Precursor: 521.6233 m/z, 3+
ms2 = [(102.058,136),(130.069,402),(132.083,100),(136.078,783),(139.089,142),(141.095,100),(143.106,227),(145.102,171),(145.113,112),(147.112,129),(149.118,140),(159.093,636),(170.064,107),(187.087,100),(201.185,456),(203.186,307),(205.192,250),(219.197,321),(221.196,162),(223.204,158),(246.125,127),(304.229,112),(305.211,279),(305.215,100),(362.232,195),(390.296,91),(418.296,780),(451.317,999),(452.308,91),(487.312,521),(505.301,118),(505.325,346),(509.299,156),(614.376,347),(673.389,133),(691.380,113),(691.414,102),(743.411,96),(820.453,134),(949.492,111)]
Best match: (itraq8)-ISWEEYK(itraq8)
Reliability: 99%
Calculated mass: 1561.8602 Da
Precursor error: -7.7 ppm
Bonds covered: 6 of 6
Source protein: EF-hand domain-containing protein (RCN1, A0ABI7XJI8)
Protein's organism: Felis catus
Stretches of unproven order: none
Ion assignments:
451.317 → y1
614.376 → y2
743.411 → y3
418.296 → b1
505.325 → b2
691.414 → b3
820.453 → b4
949.492 → b5
487.312 → b2-H2O
673.389 → b3-H2O
390.296 → a1
136.078 → imm Y
159.093 → imm W
305.211 → cleaved tag

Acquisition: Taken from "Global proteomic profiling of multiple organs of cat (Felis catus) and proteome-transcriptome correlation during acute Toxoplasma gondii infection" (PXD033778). The sample derives from Felis catus. The sample: time: 7 days post-infection. Protease for the digest: trypsin. Instrument for these spectra: TripleTOF 5600.